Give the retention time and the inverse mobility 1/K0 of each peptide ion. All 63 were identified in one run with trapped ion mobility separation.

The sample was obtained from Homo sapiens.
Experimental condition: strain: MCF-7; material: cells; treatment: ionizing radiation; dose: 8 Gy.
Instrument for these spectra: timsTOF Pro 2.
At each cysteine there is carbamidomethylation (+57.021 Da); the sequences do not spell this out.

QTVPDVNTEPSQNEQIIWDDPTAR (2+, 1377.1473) RT 50.7 min; 1/K0 = 1.343
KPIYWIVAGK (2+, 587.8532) RT 32.7 min; 1/K0 = 0.932
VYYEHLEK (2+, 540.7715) RT 7.8 min; 1/K0 = 0.898
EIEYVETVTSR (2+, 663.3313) RT 27.5 min; 1/K0 = 0.959
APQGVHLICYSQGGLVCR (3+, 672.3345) RT 35.0 min; 1/K0 = 0.867
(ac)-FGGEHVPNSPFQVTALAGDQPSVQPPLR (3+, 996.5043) RT 75.6 min; 1/K0 = 1.044
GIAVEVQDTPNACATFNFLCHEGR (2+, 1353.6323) RT 60.0 min; 1/K0 = 1.344
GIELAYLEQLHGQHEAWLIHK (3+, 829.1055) RT 53.6 min; 1/K0 = 1.044
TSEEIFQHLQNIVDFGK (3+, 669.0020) RT 70.9 min; 1/K0 = 0.852
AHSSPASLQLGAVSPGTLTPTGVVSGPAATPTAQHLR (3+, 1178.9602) RT 51.3 min; 1/K0 = 1.123
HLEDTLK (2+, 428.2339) RT 5.1 min; 1/K0 = 0.830
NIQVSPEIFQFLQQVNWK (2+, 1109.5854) RT 84.9 min; 1/K0 = 1.231
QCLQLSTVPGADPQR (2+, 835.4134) RT 29.7 min; 1/K0 = 1.076
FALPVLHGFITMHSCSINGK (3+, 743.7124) RT 60.7 min; 1/K0 = 0.986
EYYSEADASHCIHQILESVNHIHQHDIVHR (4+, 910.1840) RT 51.9 min; 1/K0 = 1.082
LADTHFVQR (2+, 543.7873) RT 8.2 min; 1/K0 = 0.910
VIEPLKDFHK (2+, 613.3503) RT 17.3 min; 1/K0 = 0.958
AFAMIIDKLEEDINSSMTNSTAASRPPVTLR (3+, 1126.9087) RT 79.1 min; 1/K0 = 1.168
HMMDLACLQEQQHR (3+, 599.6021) RT 21.0 min; 1/K0 = 0.878
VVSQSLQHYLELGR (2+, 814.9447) RT 41.9 min; 1/K0 = 1.126
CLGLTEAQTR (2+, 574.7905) RT 14.6 min; 1/K0 = 0.918
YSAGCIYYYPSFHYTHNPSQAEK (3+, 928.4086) RT 34.0 min; 1/K0 = 1.012
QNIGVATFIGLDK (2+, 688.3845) RT 57.1 min; 1/K0 = 0.980
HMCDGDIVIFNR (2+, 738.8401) RT 32.7 min; 1/K0 = 1.012
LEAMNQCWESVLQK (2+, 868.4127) RT 51.3 min; 1/K0 = 1.100
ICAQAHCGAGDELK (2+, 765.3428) RT 6.6 min; 1/K0 = 1.050
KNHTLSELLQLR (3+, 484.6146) RT 34.6 min; 1/K0 = 0.814
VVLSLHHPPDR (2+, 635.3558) RT 9.7 min; 1/K0 = 0.968
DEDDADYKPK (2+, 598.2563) RT 1.5 min; 1/K0 = 0.902
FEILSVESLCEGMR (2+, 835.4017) RT 68.5 min; 1/K0 = 1.079
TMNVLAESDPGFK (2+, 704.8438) RT 37.7 min; 1/K0 = 0.997
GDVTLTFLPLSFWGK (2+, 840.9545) RT 85.9 min; 1/K0 = 1.050
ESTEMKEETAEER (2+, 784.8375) RT 5.3 min; 1/K0 = 1.009
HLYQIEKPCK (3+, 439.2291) RT 6.6 min; 1/K0 = 0.796
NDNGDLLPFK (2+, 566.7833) RT 40.0 min; 1/K0 = 0.886
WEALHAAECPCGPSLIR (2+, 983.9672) RT 39.7 min; 1/K0 = 1.166
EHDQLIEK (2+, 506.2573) RT 1.7 min; 1/K0 = 0.835
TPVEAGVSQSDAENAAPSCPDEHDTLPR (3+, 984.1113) RT 26.0 min; 1/K0 = 1.023
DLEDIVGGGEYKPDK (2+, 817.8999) RT 35.9 min; 1/K0 = 1.037
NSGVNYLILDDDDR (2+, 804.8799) RT 44.8 min; 1/K0 = 1.055
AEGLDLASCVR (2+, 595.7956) RT 29.4 min; 1/K0 = 0.927
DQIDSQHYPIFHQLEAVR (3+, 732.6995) RT 46.7 min; 1/K0 = 0.934
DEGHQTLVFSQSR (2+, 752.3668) RT 16.0 min; 1/K0 = 1.013
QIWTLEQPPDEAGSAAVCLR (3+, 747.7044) RT 57.7 min; 1/K0 = 1.024
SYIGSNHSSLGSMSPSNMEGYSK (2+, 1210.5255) RT 30.2 min; 1/K0 = 1.254
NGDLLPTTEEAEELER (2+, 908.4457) RT 64.2 min; 1/K0 = 1.169
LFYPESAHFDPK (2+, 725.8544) RT 30.8 min; 1/K0 = 1.055
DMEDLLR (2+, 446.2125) RT 37.5 min; 1/K0 = 0.799
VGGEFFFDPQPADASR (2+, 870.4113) RT 53.2 min; 1/K0 = 1.082
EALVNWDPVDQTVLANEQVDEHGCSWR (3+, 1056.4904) RT 66.8 min; 1/K0 = 1.048
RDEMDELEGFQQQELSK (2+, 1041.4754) RT 40.5 min; 1/K0 = 1.171
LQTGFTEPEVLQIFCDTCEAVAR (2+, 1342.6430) RT 82.8 min; 1/K0 = 1.346
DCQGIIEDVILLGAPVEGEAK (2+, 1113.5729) RT 83.4 min; 1/K0 = 1.254
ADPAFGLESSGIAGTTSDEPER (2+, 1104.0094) RT 43.9 min; 1/K0 = 1.201
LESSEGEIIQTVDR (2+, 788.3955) RT 33.4 min; 1/K0 = 1.025
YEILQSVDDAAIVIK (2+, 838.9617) RT 65.8 min; 1/K0 = 1.158
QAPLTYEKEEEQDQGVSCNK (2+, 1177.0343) RT 12.5 min; 1/K0 = 1.243
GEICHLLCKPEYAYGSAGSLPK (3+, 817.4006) RT 36.5 min; 1/K0 = 1.007
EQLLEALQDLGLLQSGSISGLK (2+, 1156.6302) RT 86.3 min; 1/K0 = 1.299
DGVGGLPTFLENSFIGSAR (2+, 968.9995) RT 81.3 min; 1/K0 = 1.166
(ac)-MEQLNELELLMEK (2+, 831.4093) RT 87.3 min; 1/K0 = 1.105
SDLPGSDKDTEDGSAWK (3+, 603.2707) RT 15.8 min; 1/K0 = 0.835
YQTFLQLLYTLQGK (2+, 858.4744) RT 84.4 min; 1/K0 = 1.124